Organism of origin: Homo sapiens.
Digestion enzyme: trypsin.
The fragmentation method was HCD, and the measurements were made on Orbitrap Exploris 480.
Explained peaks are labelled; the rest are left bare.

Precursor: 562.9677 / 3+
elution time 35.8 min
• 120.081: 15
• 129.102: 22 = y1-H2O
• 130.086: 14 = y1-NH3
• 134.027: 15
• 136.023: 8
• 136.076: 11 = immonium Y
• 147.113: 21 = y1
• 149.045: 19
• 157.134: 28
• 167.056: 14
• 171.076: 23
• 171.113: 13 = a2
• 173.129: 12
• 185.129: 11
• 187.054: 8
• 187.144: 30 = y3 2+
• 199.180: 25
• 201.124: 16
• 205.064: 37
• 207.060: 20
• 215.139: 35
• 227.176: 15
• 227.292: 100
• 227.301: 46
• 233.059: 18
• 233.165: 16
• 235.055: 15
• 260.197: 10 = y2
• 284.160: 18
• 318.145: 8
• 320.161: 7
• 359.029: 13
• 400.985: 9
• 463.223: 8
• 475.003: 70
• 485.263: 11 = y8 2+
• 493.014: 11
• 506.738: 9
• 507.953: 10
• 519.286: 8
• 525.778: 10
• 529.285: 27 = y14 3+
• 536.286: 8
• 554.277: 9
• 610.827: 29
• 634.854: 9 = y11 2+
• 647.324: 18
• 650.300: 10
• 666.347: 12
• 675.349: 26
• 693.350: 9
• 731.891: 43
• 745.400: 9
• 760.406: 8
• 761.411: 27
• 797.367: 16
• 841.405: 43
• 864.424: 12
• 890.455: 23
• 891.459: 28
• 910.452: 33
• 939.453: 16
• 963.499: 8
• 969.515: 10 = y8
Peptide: TPGYVVTPHTM[Oxidation]NLLK, probability 90%
Calculated mass: 1685.8811 Da; Precursor mass error: +0.1 ppm; Matched intensity: 14%; Species: Homo sapiens; Neutral mass: 1685.881 Da; Order taken from the database: P2-Y4, V5-T7, P8-N12